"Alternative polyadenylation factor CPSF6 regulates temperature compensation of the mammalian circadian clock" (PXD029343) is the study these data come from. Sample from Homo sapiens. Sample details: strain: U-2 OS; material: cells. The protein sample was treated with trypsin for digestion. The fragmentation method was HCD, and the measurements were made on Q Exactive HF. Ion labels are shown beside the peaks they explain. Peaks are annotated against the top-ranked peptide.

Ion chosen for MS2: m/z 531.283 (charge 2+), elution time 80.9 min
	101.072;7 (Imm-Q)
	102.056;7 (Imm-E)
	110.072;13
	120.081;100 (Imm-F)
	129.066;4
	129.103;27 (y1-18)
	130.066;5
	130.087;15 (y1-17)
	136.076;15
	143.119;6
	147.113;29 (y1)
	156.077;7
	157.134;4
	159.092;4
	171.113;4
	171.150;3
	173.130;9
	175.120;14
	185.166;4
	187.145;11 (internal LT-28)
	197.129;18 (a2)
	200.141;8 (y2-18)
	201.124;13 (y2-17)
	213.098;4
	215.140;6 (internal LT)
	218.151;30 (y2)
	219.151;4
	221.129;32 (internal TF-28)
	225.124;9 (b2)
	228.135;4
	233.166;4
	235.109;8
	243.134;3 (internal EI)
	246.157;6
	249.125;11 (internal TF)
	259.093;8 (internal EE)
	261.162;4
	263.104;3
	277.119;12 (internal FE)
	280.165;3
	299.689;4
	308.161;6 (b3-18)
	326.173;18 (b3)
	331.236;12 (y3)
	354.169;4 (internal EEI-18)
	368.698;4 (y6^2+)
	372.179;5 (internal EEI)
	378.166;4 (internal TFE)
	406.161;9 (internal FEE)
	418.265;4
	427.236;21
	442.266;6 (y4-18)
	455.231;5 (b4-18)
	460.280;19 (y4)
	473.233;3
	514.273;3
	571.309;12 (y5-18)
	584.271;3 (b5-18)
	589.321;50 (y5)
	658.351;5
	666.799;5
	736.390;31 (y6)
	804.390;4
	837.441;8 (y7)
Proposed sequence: (-17.03)-QLTFEEIAK [almost certain]
Modified residues: cyclisation to pyroglutamate on the N-terminus; Chemical formula: C49H76N10O16; Calculated monoisotopic mass: 1060.5441 Da; Backbone bonds with an ion: 7 of 8; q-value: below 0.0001; Source protein: 26S proteasome non-ATPase regulatory subunit 13 (PSMD13, Q9UNM6); Location: 290-298; Observed mass: 1060.551 Da; Residues whose order the peaks leave open: Q1-L2